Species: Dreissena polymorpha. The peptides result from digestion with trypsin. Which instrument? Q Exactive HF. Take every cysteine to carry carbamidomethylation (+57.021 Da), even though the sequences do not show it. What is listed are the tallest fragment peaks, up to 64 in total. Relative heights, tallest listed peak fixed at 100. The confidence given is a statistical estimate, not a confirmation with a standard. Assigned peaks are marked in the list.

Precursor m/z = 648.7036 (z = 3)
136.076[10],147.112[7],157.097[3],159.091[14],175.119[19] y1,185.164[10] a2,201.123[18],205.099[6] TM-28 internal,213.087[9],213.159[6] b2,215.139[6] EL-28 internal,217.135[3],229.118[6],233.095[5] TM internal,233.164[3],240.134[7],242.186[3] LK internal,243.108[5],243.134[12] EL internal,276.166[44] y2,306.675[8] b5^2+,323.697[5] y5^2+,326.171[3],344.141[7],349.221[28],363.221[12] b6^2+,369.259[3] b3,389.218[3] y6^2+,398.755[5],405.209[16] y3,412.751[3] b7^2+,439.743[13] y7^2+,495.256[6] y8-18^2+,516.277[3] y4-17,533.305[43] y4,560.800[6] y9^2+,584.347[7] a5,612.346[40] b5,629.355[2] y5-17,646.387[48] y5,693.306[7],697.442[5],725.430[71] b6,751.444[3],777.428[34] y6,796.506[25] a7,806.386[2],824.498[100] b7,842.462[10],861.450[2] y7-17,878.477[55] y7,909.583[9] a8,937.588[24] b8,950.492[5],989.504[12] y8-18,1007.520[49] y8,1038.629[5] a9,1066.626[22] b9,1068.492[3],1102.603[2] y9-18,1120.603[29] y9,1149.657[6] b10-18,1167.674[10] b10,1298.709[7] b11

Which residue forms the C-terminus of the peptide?
Arginine, i.e. R.

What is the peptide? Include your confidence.
VLRNELVIETMLKETR
Match confidence: 0.99

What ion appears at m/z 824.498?
The peak at m/z 824.498 is b7: the first 7 residues (VLRNELV), charge 1+.

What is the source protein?
Uncharacterized protein (DPMN_138175, A0A9D4JFD3), residues 41 to 56 (shared; other genes: 1).

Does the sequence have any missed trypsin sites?
Yes; the enzyme missed 2, after R3 and K13.

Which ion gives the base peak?
The ion at m/z 824.498 is b7, corresponding to the first 7 residues (VLRNELV), charge 1+.